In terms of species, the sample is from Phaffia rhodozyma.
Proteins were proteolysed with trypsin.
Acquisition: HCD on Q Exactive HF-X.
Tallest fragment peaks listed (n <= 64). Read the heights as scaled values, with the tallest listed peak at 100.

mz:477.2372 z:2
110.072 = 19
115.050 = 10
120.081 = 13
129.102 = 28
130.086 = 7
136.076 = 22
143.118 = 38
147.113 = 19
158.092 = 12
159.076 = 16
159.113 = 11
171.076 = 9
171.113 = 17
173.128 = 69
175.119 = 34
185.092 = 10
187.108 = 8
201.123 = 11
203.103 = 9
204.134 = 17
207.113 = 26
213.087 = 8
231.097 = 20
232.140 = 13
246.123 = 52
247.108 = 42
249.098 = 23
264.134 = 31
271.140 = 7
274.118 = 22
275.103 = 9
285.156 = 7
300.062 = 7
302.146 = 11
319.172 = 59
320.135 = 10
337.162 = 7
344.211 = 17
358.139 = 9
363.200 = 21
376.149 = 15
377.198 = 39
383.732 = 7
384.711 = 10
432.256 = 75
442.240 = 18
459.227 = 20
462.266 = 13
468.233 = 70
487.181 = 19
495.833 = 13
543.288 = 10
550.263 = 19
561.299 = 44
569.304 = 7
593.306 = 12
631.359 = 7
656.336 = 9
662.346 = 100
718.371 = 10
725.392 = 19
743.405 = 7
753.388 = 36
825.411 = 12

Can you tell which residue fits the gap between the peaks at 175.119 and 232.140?
Measured gap 57.021 versus residue mass 57.021: a match to glycine (G).

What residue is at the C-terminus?
Arginine, symbol R.

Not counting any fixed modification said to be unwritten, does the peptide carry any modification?
None to report.

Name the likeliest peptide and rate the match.
QYTEISGR, secure, 99%

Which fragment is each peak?
175.119,y1+
232.140,y2+
319.172,y3+
432.256,y4+
561.299,y5+
662.346,y6+
825.411,y7+
158.092,y1-NH3+
302.146,y3-NH3+
543.288,y5-H2O+
274.118,b2-H2O+
275.103,b2-NH3+
376.149,b3-NH3+
264.134,a2+
468.233,precursor-H2O++
136.076,imm. Y

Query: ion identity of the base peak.
The ion at m/z 662.346 is y6+, corresponding to the last 6 residues (TEISGR), charge 1+.

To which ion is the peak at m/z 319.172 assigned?
What appears at m/z 319.172 is y3+, namely the last 3 residues (SGR), charge 1+.